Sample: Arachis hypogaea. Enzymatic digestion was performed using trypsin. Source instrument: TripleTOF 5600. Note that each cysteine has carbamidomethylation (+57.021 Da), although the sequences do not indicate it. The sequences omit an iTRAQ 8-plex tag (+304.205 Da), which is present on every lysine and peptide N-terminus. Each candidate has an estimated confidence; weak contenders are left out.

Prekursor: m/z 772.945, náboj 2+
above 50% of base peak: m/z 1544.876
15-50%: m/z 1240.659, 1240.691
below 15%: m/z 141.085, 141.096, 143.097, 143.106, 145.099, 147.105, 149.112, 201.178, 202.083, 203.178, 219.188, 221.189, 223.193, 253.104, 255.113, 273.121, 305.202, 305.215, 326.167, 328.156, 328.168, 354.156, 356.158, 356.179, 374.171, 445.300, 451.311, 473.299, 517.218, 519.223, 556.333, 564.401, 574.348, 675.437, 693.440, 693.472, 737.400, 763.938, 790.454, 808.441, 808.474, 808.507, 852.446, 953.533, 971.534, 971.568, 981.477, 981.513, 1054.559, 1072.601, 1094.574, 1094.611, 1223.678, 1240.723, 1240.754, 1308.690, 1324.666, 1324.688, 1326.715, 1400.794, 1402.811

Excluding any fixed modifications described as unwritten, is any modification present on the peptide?
No modification to report.

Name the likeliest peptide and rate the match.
{"PATYDEIK": 0.99}

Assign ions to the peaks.
a2 at 445.300; y1 at 451.311; b2 at 473.299; b3-H2O at 556.333; y2 at 564.401; b3 at 574.348; y3-H2O at 675.437; y3 at 693.440; b4 at 737.400; parent-H2O(2+) at 763.938; y4-H2O at 790.454; y4 at 808.474; b5 at 852.446; y5-H2O at 953.533; y5 at 971.534; b6 at 981.477; y6-H2O at 1054.559; y6 at 1072.601; b7 at 1094.574; parent at 1544.876

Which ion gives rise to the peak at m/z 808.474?
Identity of m/z 808.474: y4 - the last 4 residues (DEIK), charge 1+.

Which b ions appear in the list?
b2, b3, b4, b5, b6 and b7.

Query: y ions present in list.
y1, y2, y3, y4, y5 and y6.